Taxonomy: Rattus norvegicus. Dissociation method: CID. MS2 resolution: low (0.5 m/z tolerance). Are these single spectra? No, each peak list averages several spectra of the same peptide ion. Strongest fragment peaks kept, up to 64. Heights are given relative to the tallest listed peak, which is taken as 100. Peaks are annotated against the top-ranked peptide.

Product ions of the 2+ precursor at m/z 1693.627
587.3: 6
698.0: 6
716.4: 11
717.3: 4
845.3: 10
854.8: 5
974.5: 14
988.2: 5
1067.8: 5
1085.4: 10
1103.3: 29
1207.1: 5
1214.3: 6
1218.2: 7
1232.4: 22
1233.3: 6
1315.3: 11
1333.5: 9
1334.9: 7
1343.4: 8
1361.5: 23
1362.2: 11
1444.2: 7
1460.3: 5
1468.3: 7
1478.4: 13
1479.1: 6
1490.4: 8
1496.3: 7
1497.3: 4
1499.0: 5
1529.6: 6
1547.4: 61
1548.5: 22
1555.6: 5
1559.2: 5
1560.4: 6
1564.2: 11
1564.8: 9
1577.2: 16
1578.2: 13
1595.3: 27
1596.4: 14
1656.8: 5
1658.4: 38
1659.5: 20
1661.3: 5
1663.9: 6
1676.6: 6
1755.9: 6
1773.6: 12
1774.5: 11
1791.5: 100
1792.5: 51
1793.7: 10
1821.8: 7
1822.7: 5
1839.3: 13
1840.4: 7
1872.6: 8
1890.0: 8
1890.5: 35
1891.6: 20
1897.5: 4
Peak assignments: 845.3 [y7]; 974.5 [y8 +E]; 1232.4 [y10 +EE]; 1361.5 [y11 +E]; 1490.4 [y12 +E]; 1547.4 [y13 +G]; 1676.6 [y14 +E]; 1791.5 [y15 +D]; 1890.5 [y16 +V]; 1564.8 [y26++]; 988.2 [b8]; 1218.2 [b10 +DD]; 1333.5 [b11 +D]; 1496.3 [b12 +Y]; 1595.3 [b13 +V]; 1839.3 [b15 +DE]; 1214.3 [y10-H2O]; 1343.4 [y11-H2O]; 1529.6 [y13-H2O]; 1773.6 [y15-H2O]; 1872.6 [y16-H2O]; 1315.3 [b11-H2O]; 1478.4 [b12-H2O]; 1468.3 [a12]; 716.4 [y6 or a6]; 1085.4 [b9-H2O or y9-H2O]; 1103.3 [b9 or y9]; 1233.3 [y10 isotope]; 1497.3 [b12 isotope]; 1548.5 [y13 isotope]; 1596.4 [b13 isotope]; 1774.5 [y15-H2O isotope]; 1792.5 [y15 isotope]; 1840.4 [b15 isotope]; 1891.6 [y16 isotope]
Putative peptide: EEIQDEEDDDDYVDEGEEEEEEEEEGPR (99%)
Modifications: none
Formula: C134H192N32O71
Calculated mass: 3385.2397 Da
Matched intensity: 71%
Residues whose order the peaks leave open: I3-D8, E22-R28